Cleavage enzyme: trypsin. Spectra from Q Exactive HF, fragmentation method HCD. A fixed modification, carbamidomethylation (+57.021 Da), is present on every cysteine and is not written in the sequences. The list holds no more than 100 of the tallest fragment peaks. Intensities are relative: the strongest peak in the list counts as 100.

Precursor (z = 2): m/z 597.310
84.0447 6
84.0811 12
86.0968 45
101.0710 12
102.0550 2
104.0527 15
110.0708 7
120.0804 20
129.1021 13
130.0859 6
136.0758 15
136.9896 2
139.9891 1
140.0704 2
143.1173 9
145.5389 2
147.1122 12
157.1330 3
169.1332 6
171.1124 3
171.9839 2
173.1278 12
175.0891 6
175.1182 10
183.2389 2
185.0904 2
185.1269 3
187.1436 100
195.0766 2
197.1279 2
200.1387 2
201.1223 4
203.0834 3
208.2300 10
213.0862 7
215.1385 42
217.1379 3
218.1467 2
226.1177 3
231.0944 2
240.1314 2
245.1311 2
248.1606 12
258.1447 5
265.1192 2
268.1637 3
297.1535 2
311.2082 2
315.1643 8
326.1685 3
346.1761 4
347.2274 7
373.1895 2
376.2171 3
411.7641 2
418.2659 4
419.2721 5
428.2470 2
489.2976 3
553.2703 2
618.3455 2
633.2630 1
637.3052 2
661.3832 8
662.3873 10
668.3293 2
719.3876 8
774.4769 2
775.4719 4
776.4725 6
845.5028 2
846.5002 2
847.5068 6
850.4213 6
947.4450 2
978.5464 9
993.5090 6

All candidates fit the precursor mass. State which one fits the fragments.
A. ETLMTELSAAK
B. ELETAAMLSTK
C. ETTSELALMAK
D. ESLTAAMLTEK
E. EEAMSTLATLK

ETLMTELSAAK, option A. Matched fragment ions of the b and y series: 8 for A, 2 for B, 3 for C, 1 for D and 1 for E.

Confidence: 0.99
Identified fragments:
147.1122 → y1
218.1467 → y2
376.2171 → y4
489.2976 → y5
618.3455 → y6
719.3876 → y7
850.4213 → y8
231.0944 → b2
129.1021 → y1-H2O
130.0859 → y1-NH3
200.1387 → y2-H2O
201.1223 → y2-NH3
213.0862 → b2-H2O
326.1685 → b3-H2O
102.0550 → a1
84.0447 → imm E-H2O
84.0811 → imm K-NH3
86.0968 → imm L/I
104.0527 → imm M
Probably mixed in: TLMALGSVAVTK, charge 2, m/z 595.84; its peaks: b2 215.1385, b3 346.1761, y3 347.2274, y7 661.3832, y9 845.5028